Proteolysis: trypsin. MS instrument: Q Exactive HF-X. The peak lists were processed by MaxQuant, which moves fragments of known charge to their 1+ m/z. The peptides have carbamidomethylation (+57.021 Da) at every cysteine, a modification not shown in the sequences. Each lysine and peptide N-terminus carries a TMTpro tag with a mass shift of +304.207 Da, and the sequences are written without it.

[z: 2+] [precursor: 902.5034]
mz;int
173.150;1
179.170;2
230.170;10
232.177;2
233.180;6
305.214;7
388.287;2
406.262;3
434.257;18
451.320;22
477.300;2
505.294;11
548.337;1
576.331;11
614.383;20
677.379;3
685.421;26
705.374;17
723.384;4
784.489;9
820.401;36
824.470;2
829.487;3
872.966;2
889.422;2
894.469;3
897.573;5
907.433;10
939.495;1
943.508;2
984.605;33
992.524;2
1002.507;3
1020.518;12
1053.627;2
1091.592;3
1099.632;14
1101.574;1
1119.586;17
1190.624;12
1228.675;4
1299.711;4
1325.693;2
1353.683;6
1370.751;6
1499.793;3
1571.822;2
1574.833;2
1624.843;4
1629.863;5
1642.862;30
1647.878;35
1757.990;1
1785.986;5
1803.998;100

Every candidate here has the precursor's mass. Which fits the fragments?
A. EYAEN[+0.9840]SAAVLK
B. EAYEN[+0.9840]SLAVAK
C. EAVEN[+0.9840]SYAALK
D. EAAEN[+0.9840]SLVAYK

D
Counting the matched b and y ions gives 4 for A, 6 for B, 6 for C and 20 for D.

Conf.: confident
Assigned peaks: 1803.998 p; 820.401 b5; 984.605 y6; 685.421 y3; 451.320 y1; 614.383 y2; 434.257 b1; 705.374 b4; 1119.586 b8; 1099.632 y7; 1020.518 b7; 1190.624 b9; 576.331 b3; 505.294 b2; 907.433 b6; 784.489 y4; 305.214 cleaved tag; 1353.683 b10; 1370.751 y10; 897.573 y5; 1228.675 y8; 1299.711 y9; 677.379 a4; 1002.507 b7-H2O; 1091.592 a8; 406.262 a1; 992.524 a7; 889.422 b6-H2O; 1325.693 a10; 477.300 a2; 548.337 a3; 1101.574 b8-H2O